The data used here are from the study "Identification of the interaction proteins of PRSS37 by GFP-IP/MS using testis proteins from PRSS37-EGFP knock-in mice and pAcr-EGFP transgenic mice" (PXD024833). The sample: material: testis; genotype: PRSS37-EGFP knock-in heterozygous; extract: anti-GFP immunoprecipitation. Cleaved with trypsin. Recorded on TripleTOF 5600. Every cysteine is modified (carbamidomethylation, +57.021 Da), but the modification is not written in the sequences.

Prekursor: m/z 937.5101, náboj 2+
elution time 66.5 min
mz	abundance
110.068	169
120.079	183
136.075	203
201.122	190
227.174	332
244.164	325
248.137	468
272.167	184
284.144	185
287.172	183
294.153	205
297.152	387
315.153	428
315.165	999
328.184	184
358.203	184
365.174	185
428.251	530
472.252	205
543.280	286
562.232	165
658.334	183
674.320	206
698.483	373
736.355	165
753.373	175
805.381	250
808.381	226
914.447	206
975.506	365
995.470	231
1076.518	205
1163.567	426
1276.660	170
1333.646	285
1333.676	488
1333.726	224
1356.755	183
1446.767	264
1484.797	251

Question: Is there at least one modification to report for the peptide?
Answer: No, none to report.

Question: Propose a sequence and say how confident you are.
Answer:
1) NSLLIGLSTGLFDANNPK (0.99)

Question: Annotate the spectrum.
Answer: 120.079 imm. F | 201.122 internal SL | 227.174 internal LL | 244.164 y2 | 287.172 a3 | 297.152 b3-H2O | 315.165 b3 | 358.203 y3 | 428.251 b4 | 472.252 y4 | 543.280 y5 | 658.334 y13-H2O(2+) | 805.381 y7 | 975.506 y9 | 1076.518 y10 | 1163.567 y11 | 1276.660 y12 | 1333.676 y13 | 1446.767 y14

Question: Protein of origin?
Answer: Serine/threonine-protein kinase Nek1 (Nek1, P51954), residues 974 to 991.

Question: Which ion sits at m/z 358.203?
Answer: For m/z 358.203, the assignment is y3: the last 3 residues (NPK), charge 1+.